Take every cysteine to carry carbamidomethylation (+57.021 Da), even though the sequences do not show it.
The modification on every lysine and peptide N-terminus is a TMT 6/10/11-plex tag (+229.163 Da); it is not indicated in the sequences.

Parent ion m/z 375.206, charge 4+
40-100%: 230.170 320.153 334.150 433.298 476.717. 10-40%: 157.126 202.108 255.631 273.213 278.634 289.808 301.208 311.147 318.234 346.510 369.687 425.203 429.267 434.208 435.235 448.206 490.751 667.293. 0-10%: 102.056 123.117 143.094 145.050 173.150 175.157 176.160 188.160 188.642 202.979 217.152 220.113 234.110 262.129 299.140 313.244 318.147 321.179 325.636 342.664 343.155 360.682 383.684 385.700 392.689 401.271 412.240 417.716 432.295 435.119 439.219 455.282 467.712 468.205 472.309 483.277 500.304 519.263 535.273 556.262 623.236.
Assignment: no reliable match

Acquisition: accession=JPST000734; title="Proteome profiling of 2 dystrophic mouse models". Organism of origin: Mus musculus. Experimental condition: strain: C57BL/6 background; material: tibialis anterior muscle; health: mixed: healthy and Duchenne muscular dystrophy models; time: 16 weeks of age; multiplexed genotypes: wild type, mdx, mdx52 (3 mice each); fraction: IEF fraction 54. Peptides were produced with trypsin as the protease. MS instrument: Q Exactive | fragmentation: HCD.